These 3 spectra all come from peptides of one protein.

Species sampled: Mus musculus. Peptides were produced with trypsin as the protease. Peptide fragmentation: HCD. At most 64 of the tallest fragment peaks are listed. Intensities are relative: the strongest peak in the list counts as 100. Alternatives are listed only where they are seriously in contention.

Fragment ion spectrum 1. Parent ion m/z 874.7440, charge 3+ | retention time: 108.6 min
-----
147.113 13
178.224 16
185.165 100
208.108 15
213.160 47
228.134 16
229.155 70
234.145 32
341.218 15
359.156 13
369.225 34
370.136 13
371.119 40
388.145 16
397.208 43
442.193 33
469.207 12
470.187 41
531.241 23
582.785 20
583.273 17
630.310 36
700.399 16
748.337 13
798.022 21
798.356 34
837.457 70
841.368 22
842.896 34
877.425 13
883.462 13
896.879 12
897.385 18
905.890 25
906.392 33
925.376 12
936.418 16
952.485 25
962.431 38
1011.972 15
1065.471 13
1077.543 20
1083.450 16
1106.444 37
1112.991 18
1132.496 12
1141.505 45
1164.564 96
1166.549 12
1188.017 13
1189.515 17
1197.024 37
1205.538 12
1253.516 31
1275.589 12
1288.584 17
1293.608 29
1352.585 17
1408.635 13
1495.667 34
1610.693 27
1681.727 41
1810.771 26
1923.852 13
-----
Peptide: IVQGSDVLEADSDEPDDHRVSEPL (almost certain, 99%)
Annotation: 185.17 (a2); 213.16 (b2); 228.13 (internal VQ); 229.16 (y2); 341.22 (b3); 359.16 (internal GSDV); 388.15 (internal QGSD); 582.79 (y10^2); 583.27 (b6-17); 700.40 (y6); 748.34 (y13^2); 837.46 (y7); 841.37 (y15^2); 896.88 (y16-18^2); 897.39 (y16-18^2 13C); 905.89 (y16^2); 906.39 (y16^2 13C); 952.49 (y8); 962.43 (y17^2); 1011.97 (y18^2); 1112.99 (y20^2); 1132.50 (y21-18^2); 1141.51 (y21^2); 1164.56 (y10); 1197.02 (y22-17^2); 1205.54 (y22^2); 1275.59 (y11-18); 1293.61 (y11); 1408.64 (y12); 1495.67 (y13); 1610.69 (y14); 1681.73 (y15); 1810.77 (y16); 1923.85 (y17)

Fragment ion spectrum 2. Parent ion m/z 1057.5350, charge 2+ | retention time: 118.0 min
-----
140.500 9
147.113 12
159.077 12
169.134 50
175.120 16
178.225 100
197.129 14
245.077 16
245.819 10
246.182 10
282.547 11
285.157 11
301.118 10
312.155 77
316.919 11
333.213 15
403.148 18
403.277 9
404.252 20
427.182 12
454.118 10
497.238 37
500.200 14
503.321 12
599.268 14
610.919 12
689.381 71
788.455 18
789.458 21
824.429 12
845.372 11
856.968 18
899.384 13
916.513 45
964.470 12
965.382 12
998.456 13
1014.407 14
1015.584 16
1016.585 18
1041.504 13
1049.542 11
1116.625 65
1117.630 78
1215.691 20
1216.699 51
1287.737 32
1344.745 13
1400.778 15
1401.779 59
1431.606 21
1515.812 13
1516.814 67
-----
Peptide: ASEDPVDGGAVTVQVGEVASVK (almost certain, 99%)
Annotation: 147.11 (y1); 159.08 (b2); 246.18 (y2); 285.16 (internal QVG); 301.12 (internal DGGA); 312.16 (internal DPV); 333.21 (y3); 403.15 (b4); 404.25 (y4); 427.18 (internal DPVD); 497.24 (internal PVDGGA); 500.20 (b5); 503.32 (y5); 599.27 (b6); 689.38 (y7); 788.46 (y8); 899.38 (b10); 916.51 (y9); 998.46 (b11); 1015.58 (y10); 1016.59 (y10 13C); 1116.63 (y11); 1117.63 (y11 13C); 1215.69 (y12); 1400.78 (y15); 1515.81 (y16)

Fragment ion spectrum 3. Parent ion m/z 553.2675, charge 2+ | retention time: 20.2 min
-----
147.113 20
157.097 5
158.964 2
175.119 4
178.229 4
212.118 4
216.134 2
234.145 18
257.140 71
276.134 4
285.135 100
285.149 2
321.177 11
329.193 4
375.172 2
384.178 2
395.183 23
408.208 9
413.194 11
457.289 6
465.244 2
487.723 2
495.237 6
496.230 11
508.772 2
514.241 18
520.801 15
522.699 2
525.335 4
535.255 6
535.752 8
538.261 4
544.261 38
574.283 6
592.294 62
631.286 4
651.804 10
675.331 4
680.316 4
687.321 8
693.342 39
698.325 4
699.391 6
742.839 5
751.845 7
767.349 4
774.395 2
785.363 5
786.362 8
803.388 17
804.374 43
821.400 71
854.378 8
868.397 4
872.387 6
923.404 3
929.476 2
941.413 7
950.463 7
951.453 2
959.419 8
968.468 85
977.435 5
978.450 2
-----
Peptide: HFQTPSSSSK (almost certain, 99%)
Annotation: 147.11 (y1); 216.13 (y2-18); 234.15 (y2); 257.14 (a2); 276.13 (internal FQ); 285.14 (b2); 321.18 (y3); 384.18 (b7-18^2); 395.18 (b3-18); 408.21 (y4); 413.19 (b3); 495.24 (y5); 496.23 (b4-18); 514.24 (b4); 544.26 (precursor-18^2); 574.28 (y6-18); 592.29 (y6); 675.33 (y7-18); 680.32 (b6-18); 693.34 (y7); 698.33 (b6); 767.35 (b7-18); 785.36 (b7); 803.39 (y8-18); 804.37 (y8-17); 821.40 (y8); 854.38 (b8-18); 872.39 (b8); 941.41 (b9-18); 950.46 (y9-18); 959.42 (b9); 968.47 (y9)

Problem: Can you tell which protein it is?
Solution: Probable helicase senataxin (Setx, A2AKX3).